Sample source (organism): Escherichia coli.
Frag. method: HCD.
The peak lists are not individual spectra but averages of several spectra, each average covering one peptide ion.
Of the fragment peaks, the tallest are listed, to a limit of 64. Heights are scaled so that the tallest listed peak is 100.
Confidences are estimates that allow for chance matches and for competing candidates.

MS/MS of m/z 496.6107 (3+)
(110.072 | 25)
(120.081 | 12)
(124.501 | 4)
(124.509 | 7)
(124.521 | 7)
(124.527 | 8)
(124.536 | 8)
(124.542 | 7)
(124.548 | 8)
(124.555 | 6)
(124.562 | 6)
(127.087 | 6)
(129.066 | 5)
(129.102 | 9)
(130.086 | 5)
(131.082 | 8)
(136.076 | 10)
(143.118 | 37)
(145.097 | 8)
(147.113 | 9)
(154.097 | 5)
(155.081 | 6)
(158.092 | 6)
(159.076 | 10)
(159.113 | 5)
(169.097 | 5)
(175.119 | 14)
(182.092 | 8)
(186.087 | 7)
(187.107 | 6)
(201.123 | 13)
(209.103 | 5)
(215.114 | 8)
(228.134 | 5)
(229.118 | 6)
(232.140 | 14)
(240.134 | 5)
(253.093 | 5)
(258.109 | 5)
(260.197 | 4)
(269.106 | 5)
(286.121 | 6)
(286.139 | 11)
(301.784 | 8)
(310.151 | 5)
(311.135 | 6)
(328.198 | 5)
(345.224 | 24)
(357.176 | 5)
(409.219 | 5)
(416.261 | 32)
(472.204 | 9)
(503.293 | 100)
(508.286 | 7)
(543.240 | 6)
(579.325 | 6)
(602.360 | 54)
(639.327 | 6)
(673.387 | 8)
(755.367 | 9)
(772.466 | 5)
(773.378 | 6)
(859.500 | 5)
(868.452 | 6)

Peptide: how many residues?
16 residues in total.

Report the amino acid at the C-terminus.
It is arginine (R).

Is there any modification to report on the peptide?
The answer is no.

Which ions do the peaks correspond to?
131.082 internal SA-CO, 143.118 a(2), 158.092 y(1)-NH3, 159.076 internal SA, 159.113 internal VS-CO, 169.097 internal VS-H2O, 175.119 y(1), 186.087 internal GQ, 187.107 internal VS, 215.114 y(2)-NH3, 228.134 b(3), 232.140 y(2), 328.198 y(3)-NH3, 345.224 y(3), 416.261 y(4), 503.293 y(5), 602.360 y(6), 755.367 b(9)-H2O, 772.466 y(8), 773.378 b(9), 859.500 y(9), 868.452 b(10)-H2O

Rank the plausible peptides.
1. GLGQTATSGIVSALGR 0.99

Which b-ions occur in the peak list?
b3 and b9.

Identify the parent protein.
Periplasmic pH-dependent serine endoprotease DegQ (degQ, P39099), residues 176 to 191.